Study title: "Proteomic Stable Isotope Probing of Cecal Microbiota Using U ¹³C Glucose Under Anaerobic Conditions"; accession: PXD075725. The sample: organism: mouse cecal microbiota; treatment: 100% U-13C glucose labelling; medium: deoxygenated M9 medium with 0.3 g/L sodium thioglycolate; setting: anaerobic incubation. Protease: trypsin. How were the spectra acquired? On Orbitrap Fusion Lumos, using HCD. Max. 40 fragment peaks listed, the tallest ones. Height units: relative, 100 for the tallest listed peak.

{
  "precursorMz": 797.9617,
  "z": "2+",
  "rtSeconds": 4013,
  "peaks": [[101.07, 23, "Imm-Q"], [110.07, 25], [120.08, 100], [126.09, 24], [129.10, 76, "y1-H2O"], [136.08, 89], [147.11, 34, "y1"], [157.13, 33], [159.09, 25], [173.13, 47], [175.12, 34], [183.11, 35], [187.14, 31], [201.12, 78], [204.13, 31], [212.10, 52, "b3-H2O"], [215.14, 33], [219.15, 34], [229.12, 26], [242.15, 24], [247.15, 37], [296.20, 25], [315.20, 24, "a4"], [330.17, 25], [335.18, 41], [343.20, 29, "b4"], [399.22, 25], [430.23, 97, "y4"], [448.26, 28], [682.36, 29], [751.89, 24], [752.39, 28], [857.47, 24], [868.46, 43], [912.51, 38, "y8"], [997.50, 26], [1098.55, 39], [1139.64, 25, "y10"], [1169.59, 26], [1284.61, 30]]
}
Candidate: GTAIINILQLQPGEK (90%)
Mods: none
Chemical formula: C71H123N19O22
Calculated monoisotopic mass: 1593.9090 Da
Matched intensity: 26%
Bonds covered: 5 of 14
Neutral mass: 1593.909 Da
Order taken from the database: G1-I4, N6-I7, L8-Q11, P12-E14